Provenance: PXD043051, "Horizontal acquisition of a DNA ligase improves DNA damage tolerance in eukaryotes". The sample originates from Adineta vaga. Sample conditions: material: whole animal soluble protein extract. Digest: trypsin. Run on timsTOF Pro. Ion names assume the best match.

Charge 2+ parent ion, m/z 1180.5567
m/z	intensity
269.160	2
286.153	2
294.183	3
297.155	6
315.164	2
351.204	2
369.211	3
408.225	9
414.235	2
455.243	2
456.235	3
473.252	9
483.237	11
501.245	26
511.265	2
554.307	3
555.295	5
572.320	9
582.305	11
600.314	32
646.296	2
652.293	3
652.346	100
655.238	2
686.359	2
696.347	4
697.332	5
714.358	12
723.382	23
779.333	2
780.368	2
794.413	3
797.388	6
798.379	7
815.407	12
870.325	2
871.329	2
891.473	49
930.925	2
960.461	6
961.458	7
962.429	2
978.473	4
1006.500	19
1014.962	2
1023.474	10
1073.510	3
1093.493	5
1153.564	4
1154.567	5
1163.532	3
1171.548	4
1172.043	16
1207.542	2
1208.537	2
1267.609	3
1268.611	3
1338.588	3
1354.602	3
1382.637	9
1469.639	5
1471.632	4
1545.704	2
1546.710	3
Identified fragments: y2+ at 294.183, y3+ at 351.204, y4+ at 408.225, y5+ at 555.295, y6+ at 652.346, y7+ at 723.382, y8+ at 794.413, y9+ at 891.473, y10+ at 1006.500, y11+ at 1153.564, y12+ at 1267.609, y13+ at 1382.637, y14+ at 1545.704, y18++ at 1023.474, b4+ at 315.164, b5+ at 501.245, b6+ at 600.314, b7+ at 714.358, b8+ at 815.407, b9+ at 978.473, b10+ at 1093.493, b11+ at 1207.542, b12+ at 1354.602, b13+ at 1469.639, y18-NH3++ at 1014.962, b4-H2O+ at 297.155, b5-H2O+ at 483.237, b6-H2O+ at 582.305, b7-H2O+ at 696.347, b7-NH3+ at 697.332, b8-H2O+ at 797.388, b8-NH3+ at 798.379, b9-H2O+ at 960.461, a5+ at 473.252, a6+ at 572.320, a7+ at 686.359, precursor-H2O++ at 1171.548, precursor-NH3++ at 1172.043, VW internal at 286.153, b9-H2O+ isotope at 961.458, y11+ isotope at 1154.567, b11+ isotope at 1208.537, y12+ isotope at 1268.611, y14+ isotope at 1546.710
Suggested sequence: AGSVWVNTYDNFDPAAPFGGFK (99%)
Chemical formula: C111H150N26O32 | Calculated mass: 2359.0909 Da | Matched intensity: 90% | Bond coverage: 17 of 21 | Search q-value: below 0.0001 | Order not shown by the fragments: A1-V4, F21-K22